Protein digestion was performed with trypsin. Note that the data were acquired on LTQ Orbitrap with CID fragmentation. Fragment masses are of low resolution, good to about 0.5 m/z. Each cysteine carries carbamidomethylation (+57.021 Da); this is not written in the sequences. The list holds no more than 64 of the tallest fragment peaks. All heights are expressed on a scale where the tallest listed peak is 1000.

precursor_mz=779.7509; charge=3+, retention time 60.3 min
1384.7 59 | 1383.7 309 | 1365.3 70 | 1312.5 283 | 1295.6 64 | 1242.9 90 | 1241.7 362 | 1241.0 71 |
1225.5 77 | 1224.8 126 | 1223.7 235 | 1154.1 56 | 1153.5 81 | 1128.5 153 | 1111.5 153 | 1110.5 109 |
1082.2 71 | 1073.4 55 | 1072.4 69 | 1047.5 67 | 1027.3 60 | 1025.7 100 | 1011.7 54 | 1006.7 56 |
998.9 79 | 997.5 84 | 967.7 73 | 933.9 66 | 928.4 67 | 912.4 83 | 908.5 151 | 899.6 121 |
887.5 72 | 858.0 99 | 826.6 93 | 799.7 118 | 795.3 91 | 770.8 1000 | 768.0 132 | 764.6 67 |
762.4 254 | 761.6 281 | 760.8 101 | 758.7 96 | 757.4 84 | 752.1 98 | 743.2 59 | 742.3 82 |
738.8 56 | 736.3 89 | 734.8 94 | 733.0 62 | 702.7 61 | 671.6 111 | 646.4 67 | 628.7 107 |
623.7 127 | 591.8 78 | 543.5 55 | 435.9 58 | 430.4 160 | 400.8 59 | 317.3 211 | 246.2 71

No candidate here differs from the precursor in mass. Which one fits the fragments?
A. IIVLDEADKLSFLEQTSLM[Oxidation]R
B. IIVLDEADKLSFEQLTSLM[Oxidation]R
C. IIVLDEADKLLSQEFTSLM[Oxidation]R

The answer is C, IIVLDEADKLLSQEFTSLM[Oxidation]R.

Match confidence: 99%
Peak labels: y5 (623.7) | y6 (770.8) | y7 (899.6) | y17 2+ (1006.7) | y19 3+ (742.3) | b10 (1110.5) | b11 (1223.7) | b15 2+ (858.0) | b16 2+ (908.5) | b19 2+ (1082.2) | b11 13C (1224.8)